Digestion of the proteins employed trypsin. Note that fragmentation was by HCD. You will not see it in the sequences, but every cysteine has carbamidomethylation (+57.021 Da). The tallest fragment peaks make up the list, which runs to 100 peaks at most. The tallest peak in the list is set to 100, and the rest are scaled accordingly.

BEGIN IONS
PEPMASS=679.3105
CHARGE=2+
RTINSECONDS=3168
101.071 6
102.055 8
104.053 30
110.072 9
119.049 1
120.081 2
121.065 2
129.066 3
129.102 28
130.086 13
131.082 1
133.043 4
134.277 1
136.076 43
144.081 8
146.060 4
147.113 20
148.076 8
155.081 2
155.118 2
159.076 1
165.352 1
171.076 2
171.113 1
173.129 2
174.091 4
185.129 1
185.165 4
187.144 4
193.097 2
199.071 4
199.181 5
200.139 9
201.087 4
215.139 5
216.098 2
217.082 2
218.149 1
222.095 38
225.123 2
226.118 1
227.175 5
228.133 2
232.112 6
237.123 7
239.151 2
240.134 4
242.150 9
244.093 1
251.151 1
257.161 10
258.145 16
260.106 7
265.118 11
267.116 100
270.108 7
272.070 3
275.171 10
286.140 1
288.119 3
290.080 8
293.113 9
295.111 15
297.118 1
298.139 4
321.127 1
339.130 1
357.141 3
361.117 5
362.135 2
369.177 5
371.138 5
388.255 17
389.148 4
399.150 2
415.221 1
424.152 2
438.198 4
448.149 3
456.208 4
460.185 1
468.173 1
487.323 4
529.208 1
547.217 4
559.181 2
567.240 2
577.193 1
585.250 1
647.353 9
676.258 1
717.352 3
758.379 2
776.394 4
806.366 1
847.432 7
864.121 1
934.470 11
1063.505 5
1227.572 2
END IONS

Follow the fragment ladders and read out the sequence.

Precursor: m/z 679.3105; charge: 2+; neutral mass: 1356.606 Da.

y ions, from the C-terminus, starting at water plus a proton (19.018):
y1 147.113: +128.095 = K
y2 275.171: +128.058 = Q
y3 388.255: +113.084 = L/I
y4 487.323: +99.068 = V
y5 647.353: +160.030 = C(+57.02)
y6 776.394: +129.041 = E
y7 847.432: +71.038 = A
y8 934.470: +87.038 = S
y9 1063.505: +129.035 = E
MH+ - last y ion: 294.11 = a gap that may be F + M(+15.99), or M + Y (this step gives no order)

b series, reading in from the N-terminus, initial value a proton (1.007):
b2 295.111: +294.104 = a gap that may be F + M(+15.99), or M + Y (this step gives no order)
b3 424.152: +129.041 = E

Together the steps give <294.104>ESAECVLQK, with each open stretch written as its mass. L is written for L/I.

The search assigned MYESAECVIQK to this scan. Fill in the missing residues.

Gap 294.104 -> MY (294.104)
Calculated mass 1356.605 Da; observed 1356.606 Da.

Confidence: near certain, 99%
Peak annotations: y1 147.113, y2 275.171, y3 388.255, y4 487.323, y5 647.353, y6 776.394, y7 847.432, y8 934.470, y9 1063.505, b2 295.111, b3 424.152, y1-H2O 129.102, y1-NH3 130.086, y2-H2O 257.161, y2-NH3 258.145, y6-H2O 758.379, a2 267.116, internal SA-CO 131.082, internal SA 159.076, internal ES-H2O 199.071, internal AE 201.087, internal ES 217.082, internal CV-CO 232.112, internal IQ 242.150, internal CV 260.106, internal YE-CO 265.118, internal ESA-H2O 270.108, internal EC-H2O 272.070, internal ESA 288.119, internal EC 290.080, internal YE 293.113, internal AEC 361.117, internal ECV-H2O 371.138, internal ECV 389.148, internal SAEC 448.149, internal AECV 460.185, Imm-Q 101.071, Imm-E 102.055, Imm-M 104.053, Imm-C(cam) 133.043, Imm-Y 136.076